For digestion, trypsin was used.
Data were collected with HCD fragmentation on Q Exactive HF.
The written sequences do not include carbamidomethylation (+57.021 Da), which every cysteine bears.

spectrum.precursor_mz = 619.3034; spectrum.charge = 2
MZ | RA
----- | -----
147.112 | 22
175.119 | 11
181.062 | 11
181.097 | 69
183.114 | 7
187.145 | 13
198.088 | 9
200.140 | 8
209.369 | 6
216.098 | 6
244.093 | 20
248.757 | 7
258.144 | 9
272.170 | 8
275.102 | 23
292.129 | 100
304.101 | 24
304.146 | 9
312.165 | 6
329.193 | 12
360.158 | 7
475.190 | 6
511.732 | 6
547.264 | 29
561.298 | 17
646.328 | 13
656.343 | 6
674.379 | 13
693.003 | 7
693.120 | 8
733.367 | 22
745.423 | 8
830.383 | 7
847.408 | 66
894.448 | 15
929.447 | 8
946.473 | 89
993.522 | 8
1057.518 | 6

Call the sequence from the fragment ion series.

The uncharged mass of the precursor at m/z 619.3034 (2+) is 1236.592 Da.

For the y series, read from the C-terminus and start from water plus a proton (19.018):
y1 175.119: +156.101 = R
y2 272.170: +97.051 = P
y3 329.193: +57.023 = G
y5 547.264: +218.071 = possibly A + M(+15.99), or M + S (order not shown)
y6 646.328: +99.064 = V
y7 733.367: +87.039 = S
y8 847.408: +114.041 = N
y9 946.473: +99.065 = V
From: last y ion; to: whole peptide (MH+); difference: 291.13 = possibly Q + Y (order not shown)

These steps get as far as <gap 291.13>VNSV<gap 218.071>GPR, leaving the gaps open.

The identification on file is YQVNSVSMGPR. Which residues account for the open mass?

291.13 = YQ (calculated 291.122)
218.071 = SM (calculated 218.073)
Total: 1236.592 Da calculated, 1236.592 Da from the precursor.

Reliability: near certain
Fragment annotation: 175.119 y1, 272.170 y2, 275.102 b2-NH3, 292.129 b2, 312.165 y3-NH3, 329.193 y3, 547.264 y5, 646.328 y6, 733.367 y7, 830.383 y8-NH3, 847.408 y8, 929.447 y9-NH3, 946.473 y9, 1057.518 y10-NH3